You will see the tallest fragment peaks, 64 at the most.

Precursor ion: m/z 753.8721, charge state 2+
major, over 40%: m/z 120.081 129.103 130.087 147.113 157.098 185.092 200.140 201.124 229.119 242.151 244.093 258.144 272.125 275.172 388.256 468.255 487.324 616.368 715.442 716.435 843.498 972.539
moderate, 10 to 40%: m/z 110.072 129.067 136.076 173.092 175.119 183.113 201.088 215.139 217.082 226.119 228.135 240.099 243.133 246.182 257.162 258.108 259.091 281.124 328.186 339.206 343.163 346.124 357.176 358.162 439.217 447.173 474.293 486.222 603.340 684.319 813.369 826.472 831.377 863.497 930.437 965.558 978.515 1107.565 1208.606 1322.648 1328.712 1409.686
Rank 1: PSNTEDFIEDIVK - almost certain, 99%
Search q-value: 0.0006; From protein: ATP-dependent DNA helicase Q1 (RECQL, P46063); Organism: Homo sapiens; Measured neutral mass: 1505.730 Da; Order not fixed by the main ion series: F7-I8, D10-I11
Assignments:
- 147.113: y(1)
- 129.103: y(1)-H2O
- 130.087: y(1)-NH3
- 157.098: a(2)
- 120.081: F immonium
- 185.092: b(2)
- 978.515: y(8)
- 346.124: int TED
- 246.182: y(2)
- 358.162: int IED
- 1409.686: y(12)
- 863.497: y(7)
- 1107.565: y(9)
- 603.340: y(5)
- 328.186: int DIV
- 281.124: b(3)-H2O
- 474.293: y(4)
- 1208.606: y(10)
- 1322.648: y(11)

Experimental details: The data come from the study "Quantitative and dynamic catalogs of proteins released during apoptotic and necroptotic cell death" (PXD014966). The sample originates from Homo sapiens. The study maps proteins released by human myeloid cells undergoing TNF-induced apoptosis or necroptosis using label-free proteomics in time-course experiments. These runs are total proteomes of cells treated with vehicle, a caspase inhibitor, or TNF plus a SMAC mimetic for 1 to 7 hours. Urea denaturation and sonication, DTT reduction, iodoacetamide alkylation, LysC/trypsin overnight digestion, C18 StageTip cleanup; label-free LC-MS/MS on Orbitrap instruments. Sample details: time: 7 h; method: label-free. Enzymatic digestion was performed using trypsin. Note that fragmentation was by HCD.